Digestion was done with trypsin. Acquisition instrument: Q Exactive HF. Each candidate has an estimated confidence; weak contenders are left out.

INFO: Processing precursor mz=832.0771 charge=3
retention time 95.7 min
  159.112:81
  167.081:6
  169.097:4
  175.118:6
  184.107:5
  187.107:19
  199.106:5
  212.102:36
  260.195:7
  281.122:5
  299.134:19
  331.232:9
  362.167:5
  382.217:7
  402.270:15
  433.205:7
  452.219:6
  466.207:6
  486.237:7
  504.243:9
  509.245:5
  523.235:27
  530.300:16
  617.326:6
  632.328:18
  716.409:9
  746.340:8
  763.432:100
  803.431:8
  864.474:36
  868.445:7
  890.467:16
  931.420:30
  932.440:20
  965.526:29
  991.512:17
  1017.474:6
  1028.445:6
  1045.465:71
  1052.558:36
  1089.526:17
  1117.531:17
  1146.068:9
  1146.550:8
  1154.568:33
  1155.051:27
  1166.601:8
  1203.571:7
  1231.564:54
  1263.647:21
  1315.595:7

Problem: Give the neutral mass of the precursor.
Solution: In daltons, 2493.209, from (m/z − 1.00728) × 3.

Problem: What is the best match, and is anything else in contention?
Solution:
* SVPAYREEGGANPNSTTPTYAALK (99%)

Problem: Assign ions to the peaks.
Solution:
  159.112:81 [a2]
  167.081:6 [unknown]
  169.097:4 [b2-H2O]
  175.118:6 [unknown]
  184.107:5 [int(NP-CO)]
  187.107:19 [b2]
  199.106:5 [int(TP)]
  212.102:36 [int(NP)]
  260.195:7 [y2]
  281.122:5 [int(PNS-H2O)]
  299.134:19 [int(PNS)]
  331.232:9 [y3]
  362.167:5 [int(PTY)]
  382.217:7 [y7^2]
  402.270:15 [y4]
  433.205:7 [int(PTYA)]
  452.219:6 [unknown]
  466.207:6 [unknown]
  486.237:7 [b9-H2O^2]
  504.243:9 [int(PTYAA)]
  509.245:5 [unknown]
  523.235:27 [unknown]
  530.300:16 [unknown]
  617.326:6 [int(PTYAAL)]
  632.328:18 [y12^2]
  716.409:9 [unknown]
  746.340:8 [int(PAYREE)]
  763.432:100 [y7]
  803.431:8 [unknown]
  864.474:36 [y8]
  868.445:7 [unknown]
  890.467:16 [unknown]
  931.420:30 [unknown]
  932.440:20 [b8]
  965.526:29 [y9]
  991.512:17 [unknown]
  1017.474:6 [unknown]
  1028.445:6 [unknown]
  1045.465:71 [unknown]
  1052.558:36 [y10]
  1089.526:17 [a11]
  1117.531:17 [b11]
  1146.068:9 [unknown]
  1146.550:8 [unknown]
  1154.568:33 [y22^2]
  1155.051:27 [unknown]
  1166.601:8 [y11]
  1203.571:7 [a12]
  1231.564:54 [b12]
  1263.647:21 [y12]
  1315.595:7 [unknown]

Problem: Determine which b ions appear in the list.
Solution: b2, b8, b11 and b12.